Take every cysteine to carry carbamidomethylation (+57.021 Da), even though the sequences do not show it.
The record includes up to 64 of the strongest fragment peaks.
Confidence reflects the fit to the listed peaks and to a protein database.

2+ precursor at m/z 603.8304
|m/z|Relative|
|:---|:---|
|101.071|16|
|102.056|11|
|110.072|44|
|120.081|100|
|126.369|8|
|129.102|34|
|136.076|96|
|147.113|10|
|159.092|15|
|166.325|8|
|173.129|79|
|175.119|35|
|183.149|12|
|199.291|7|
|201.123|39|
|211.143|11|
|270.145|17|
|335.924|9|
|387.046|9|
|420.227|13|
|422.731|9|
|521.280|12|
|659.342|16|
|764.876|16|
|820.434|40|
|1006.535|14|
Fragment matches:
147.113  y(1)
420.227  y(3)
521.280  y(4)
820.434  y(6)
1006.535  y(8)
201.123  b(2)
129.102  y(1)-H2O
270.145  b(3)-H2O
173.129  a(2)
159.092  imm W
Leading candidate: SLSVWLTCLK
Conf.: confident, 99%
Runners-up: n/a
Mods: only the fixed ones; Formula: C55H91N13O15S; Error: -1.3 ppm; Matched intensity: 40%; Source protein: Protein HIRA (Hira, Q61666); Protein positions: 308-317; Organism: Mus musculus; Order not fixed by the main ion series: S1-L2, S3-V4, W5-L6, C8-L9

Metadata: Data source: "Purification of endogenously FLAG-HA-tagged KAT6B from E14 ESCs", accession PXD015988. The sample originates from Mus musculus. Sample details: strain: E14 embryonic stem cells; material: nuclear extract; genotype: endogenous N-terminal FLAG-HA-tagged Kat6b; treatment: FLAG affinity purification, bait KAT6B; extract: anti-FLAG pull-down eluate, in-gel trypsin digest. Peptides were produced with trypsin as the protease. These are HCD spectra acquired on Orbitrap Fusion Lumos.